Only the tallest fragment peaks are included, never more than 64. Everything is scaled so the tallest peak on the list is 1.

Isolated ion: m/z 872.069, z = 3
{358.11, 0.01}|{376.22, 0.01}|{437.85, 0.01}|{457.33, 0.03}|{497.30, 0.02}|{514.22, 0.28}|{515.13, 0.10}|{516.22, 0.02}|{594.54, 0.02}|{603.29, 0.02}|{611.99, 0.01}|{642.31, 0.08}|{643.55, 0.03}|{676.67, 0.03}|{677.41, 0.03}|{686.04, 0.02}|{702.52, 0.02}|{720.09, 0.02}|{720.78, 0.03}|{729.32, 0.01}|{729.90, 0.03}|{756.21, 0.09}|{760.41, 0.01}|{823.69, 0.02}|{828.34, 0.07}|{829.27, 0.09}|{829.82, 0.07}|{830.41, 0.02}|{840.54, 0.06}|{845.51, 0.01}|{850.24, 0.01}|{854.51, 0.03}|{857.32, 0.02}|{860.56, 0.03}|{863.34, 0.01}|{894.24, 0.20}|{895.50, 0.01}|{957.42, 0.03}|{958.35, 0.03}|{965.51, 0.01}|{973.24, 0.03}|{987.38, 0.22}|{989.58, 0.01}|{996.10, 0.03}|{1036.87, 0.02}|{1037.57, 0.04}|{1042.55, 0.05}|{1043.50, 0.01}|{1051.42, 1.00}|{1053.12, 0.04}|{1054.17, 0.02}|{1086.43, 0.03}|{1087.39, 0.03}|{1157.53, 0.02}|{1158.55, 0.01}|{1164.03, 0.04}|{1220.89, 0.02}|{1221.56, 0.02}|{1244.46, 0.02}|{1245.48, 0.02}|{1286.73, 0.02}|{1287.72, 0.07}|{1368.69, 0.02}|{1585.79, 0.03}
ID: [TMT6plex]-DYHDNFTTFSAEEWQPQNR
Confidence: 99%
Share of listed intensity explained: 65% | Bonds covered: 6 of 18
Labelled peaks:
m/z 497.30: y(4)-NH3
m/z 514.22: y(4)
m/z 515.13: y(4) iso1
m/z 642.31: y(5)
m/z 756.21: b(11)-H2O^2 or b(11)-NH3^2
m/z 828.34: y(6)
m/z 829.27: b(12)^2
m/z 857.32: b(5)-NH3
m/z 894.24: b(13)^2
m/z 957.42: y(7)
m/z 958.35: y(7) iso1
m/z 987.38: b(14)^2
m/z 1051.42: b(15)^2
m/z 1086.43: y(8)
m/z 1157.53: y(9)
m/z 1158.55: y(9) iso1

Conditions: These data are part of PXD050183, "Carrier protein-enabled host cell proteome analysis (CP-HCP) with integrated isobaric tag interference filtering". Derived from Escherichia coli. Recorded for this sample: strain: DH5-alpha; material: cell lysate digest; medium: LB broth. Enzyme used for proteolysis: trypsin. Instrument and fragmentation method: Orbitrap Fusion, CID. Fragment m/z values are accurate only to about 0.5.